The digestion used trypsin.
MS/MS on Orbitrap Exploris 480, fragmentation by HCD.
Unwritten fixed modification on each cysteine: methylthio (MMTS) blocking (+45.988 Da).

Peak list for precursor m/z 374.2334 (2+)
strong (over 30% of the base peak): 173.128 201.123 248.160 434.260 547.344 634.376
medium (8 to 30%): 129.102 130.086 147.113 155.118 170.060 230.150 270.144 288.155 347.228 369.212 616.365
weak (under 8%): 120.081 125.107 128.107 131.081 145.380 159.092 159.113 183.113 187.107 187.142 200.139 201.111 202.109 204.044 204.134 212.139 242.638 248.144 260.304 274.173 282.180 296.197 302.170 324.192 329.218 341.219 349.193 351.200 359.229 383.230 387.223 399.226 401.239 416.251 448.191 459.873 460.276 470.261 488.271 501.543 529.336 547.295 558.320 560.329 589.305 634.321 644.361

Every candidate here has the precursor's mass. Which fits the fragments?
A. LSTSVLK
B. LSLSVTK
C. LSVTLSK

B, sequence LSLSVTK.

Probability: 98%
Ion assignments: 129.102 (y1-H2O) | 130.086 (y1-NH3) | 147.113 (y1) | 159.113 (SV-CO internal) | 173.128 (a2) | 183.113 (b2-H2O) | 187.107 (SV internal) | 201.123 (b2) | 230.150 (y2-H2O) | 248.160 (y2) | 270.144 (SLS-H2O internal) | 274.173 (y5^2) | 288.155 (SLS internal) | 296.197 (b3-H2O) | 329.218 (y3-H2O) | 347.228 (y3) | 383.230 (b4-H2O) | 387.223 (SLSV internal) | 401.239 (b4) | 416.251 (y4-H2O) | 434.260 (y4) | 529.336 (y5-H2O) | 547.344 (y5) | 616.365 (y6-H2O) | 634.376 (y6)